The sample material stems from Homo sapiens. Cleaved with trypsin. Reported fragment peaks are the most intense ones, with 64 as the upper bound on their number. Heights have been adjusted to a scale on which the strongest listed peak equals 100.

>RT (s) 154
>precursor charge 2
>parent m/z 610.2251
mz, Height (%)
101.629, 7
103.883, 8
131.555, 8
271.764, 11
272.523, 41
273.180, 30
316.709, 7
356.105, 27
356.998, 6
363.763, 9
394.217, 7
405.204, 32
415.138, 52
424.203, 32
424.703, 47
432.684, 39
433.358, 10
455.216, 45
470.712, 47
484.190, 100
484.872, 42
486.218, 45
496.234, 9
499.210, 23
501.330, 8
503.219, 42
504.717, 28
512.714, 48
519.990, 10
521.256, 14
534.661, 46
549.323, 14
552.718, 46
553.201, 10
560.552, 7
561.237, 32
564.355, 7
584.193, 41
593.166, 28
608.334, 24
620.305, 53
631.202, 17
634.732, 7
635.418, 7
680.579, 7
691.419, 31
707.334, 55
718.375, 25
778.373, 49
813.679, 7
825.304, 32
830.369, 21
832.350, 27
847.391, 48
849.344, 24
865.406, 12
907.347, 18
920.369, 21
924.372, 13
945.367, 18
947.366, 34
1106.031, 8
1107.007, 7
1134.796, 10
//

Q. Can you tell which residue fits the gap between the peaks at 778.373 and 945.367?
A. The gap equals 166.994 and corresponds to serine (S) with phosphorylation, which has a residue mass of 166.998.

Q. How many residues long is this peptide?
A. Its length is 10 residues.

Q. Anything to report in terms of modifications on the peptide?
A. Yes, report carbamidomethylation on C2 and phosphorylation on S3.

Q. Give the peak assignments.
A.
ion	m/z
b4-H3PO4	415.14
y8-H3PO4++	424.20
y9++	553.20
precursor-H3PO4++	561.24
y5	620.31
y6	707.33
y7	778.37
y8-H3PO4	847.39
y8	945.37
b9-H3PO4	947.37

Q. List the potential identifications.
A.
- NC[Carbamidomethyl]S[Phospho]ASTSQER (prob. 99%)

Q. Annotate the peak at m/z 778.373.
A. Ion: y7. m/z: 778.373. Corresponds to the last 7 residues (ASTSQER), charge 1+.

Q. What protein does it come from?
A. Isoform 3 of ADP-ribosylation factor-like protein 6-interacting protein 4 (ARL6IP4, Q66PJ3-3), residues 219 to 228 (other genes whose proteins hold it: 1).

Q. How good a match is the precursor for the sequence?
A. Calculation gives m/z 610.2241, hence an error of +1.7 ppm.